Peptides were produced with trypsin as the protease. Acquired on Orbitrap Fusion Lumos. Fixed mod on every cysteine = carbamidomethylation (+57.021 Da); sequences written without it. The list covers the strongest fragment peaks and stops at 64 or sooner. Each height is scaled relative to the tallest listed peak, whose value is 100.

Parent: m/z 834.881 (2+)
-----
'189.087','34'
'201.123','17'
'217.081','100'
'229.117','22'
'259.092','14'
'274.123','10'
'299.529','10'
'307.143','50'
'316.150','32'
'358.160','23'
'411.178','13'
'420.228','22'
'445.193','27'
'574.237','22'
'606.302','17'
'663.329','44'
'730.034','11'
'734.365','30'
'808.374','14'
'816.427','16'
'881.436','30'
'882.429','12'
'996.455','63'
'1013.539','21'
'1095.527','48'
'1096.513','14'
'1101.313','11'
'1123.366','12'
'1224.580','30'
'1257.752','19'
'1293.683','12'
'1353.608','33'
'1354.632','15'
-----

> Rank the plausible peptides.
SEVEEVDFAGWLCK (0.99)

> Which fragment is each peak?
{"217.081": "b2+", "996.455": "y8+", "307.143": "y2+", "1095.527": "y9+", "663.329": "y5+", "189.087": "a2+", "1353.608": "y11+", "316.150": "b3+", "1224.580": "y10+", "881.436": "y7+", "734.365": "y6+", "445.193": "b4+", "358.160": "internal EVE", "229.117": "internal EV", "574.237": "b5+", "420.228": "y3+", "201.123": "internal EV-CO", "606.302": "y4+", "259.092": "internal EE", "274.123": "internal LC"}